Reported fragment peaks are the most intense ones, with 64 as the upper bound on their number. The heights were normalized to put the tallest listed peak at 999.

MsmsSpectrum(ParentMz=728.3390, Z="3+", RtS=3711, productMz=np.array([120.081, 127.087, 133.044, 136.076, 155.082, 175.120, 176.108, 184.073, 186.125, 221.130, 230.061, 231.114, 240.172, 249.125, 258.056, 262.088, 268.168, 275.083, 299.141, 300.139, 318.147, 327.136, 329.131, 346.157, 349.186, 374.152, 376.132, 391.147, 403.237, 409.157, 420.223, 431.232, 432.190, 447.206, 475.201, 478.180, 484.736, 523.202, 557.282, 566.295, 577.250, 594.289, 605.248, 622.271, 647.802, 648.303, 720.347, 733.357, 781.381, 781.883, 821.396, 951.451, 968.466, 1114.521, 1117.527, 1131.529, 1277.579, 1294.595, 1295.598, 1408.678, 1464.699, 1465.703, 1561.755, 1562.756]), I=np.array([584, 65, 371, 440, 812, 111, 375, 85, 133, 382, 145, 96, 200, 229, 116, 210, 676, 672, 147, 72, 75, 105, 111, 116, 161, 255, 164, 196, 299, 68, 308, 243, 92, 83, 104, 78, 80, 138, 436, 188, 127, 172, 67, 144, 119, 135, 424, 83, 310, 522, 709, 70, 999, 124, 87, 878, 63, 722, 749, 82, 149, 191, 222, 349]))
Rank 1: FTC[Carbamidomethyl]NVPGIYYFTYHASSR - very strong, 99%
Mods: carbamidomethylation on C3
Chemical formula: C101H139N25O28S
Calculated monoisotopic mass: 2181.9942 Da
Precursor error: +0.4 ppm
Intensity explained: 83%
Protein match: Complement C1q subcomponent subunit B (C1QB, A0A6J2C1N2)
Location: 156-173
Measured neutral mass: 2181.995 Da
Order not shown by the fragments: F1-T2, G7-I8
Peak annotations: 120.081: Imm-F; 127.087: internal PG-CO; 133.044: Imm-C(cam); 136.076: Imm-Y; 155.082: internal PG; 175.120: y1; 221.130: a2; 231.114: b2-H2O; 249.125: b2; 262.088: internal TC[Carbamidomethyl]; 268.168: internal PGI; 275.083: internal C[Carbamidomethyl]N; 299.141: internal YY-CO; 327.136: internal YY; 349.186: y3; 374.152: internal C[Carbamidomethyl]NV; 376.132: internal TC[Carbamidomethyl]N; 391.147: b3-H2O; 409.157: b3; 420.223: y4; 431.232: internal PGIY; 475.201: internal TC[Carbamidomethyl]NV; 484.736: y8^2+; 523.202: b4; 557.282: y5; 605.248: b5-NH3; 622.271: b5; 647.802: y10^2+; 648.303: y10^2+ 13C; 720.347: y6; 781.381: y13^2+; 781.883: y13^2+ 13C; 821.396: y7; 968.466: y8; 1131.529: y9; 1277.579: y10-NH3; 1294.595: y10; 1295.598: y10 13C; 1464.699: y12; 1465.703: y12 13C; 1561.755: y13; 1562.756: y13 13C

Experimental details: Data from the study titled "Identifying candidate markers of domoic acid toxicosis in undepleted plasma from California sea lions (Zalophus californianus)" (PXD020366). The sample was taken from Zalophus californianus. Experimental condition: material: plasma, undepleted. The digest was prepared with trypsin. Which instrument? Orbitrap Fusion Lumos.